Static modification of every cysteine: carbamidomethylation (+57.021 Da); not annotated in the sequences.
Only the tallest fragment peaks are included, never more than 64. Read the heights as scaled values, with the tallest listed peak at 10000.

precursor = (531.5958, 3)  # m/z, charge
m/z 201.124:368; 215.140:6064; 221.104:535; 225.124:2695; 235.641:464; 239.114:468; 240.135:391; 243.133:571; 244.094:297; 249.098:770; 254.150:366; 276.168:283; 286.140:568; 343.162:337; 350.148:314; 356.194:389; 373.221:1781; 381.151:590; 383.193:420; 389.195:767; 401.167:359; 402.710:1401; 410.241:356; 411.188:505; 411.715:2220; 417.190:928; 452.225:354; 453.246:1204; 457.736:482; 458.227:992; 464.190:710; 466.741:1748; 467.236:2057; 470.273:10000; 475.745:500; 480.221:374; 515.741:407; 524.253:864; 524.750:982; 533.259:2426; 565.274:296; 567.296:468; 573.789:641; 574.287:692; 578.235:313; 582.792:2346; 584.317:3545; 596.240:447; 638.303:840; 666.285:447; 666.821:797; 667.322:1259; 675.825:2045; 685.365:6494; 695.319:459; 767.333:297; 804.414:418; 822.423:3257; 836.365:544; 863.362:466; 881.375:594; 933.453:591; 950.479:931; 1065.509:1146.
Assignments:
* 276.168 = y2
* 373.221 = y3
* 470.273 = y4
* 235.641 = y4^2
* 584.317 = y5
* 685.365 = y6
* 822.423 = y7
* 411.715 = y7^2
* 950.479 = y8
* 475.745 = y8^2
* 1065.509 = y9
* 533.259 = y9^2
* 582.792 = y10^2
* 675.825 = y12^2
* 243.133 = b2
* 356.194 = y3-NH3
* 453.246 = y4-NH3
* 804.414 = y7-H2O
* 402.710 = y7-H2O^2
* 933.453 = y8-NH3
* 466.741 = y8-H2O^2
* 467.236 = y8-NH3^2
* 524.253 = y9-H2O^2
* 524.750 = y9-NH3^2
* 573.789 = y10-H2O^2
* 638.303 = y11-H2O^2
* 666.821 = y12-H2O^2
* 225.124 = b2-H2O
* 411.188 = b4-H2O
* 215.140 = a2
* 221.104 = int(HT-H2O)
* 239.114 = int(HT)
* 244.094 = int(DQ)
* 286.140 = int(GEV)
* 343.162 = int(VDQ)
* 381.151 = int(DQH)
* 401.167 = int(GEVD)
* 480.221 = int(VDQH)
* 574.287 = y10-H2O^2 M+1
* 667.322 = y12-H2O^2 M+1
Rank 1: ELGEVDQHTNPPTR
Certainty: 0.99
Elemental formula: C66H105N21O25 | Calculated monoisotopic mass: 1591.7590 Da | Error: +4.1 ppm | From protein: Regucalcin (LOC128201539, A0ABM3MTW5) | Location: 95-108 | Species: Galleria mellonella | Order taken from the database: E1-L2, G3-E4, T13-R14

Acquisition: organism=Galleria mellonella. The sample: material: saliva; time: larva; medium: beeswax. Peptides were produced with trypsin as the protease. Instrument | Q Exactive HF.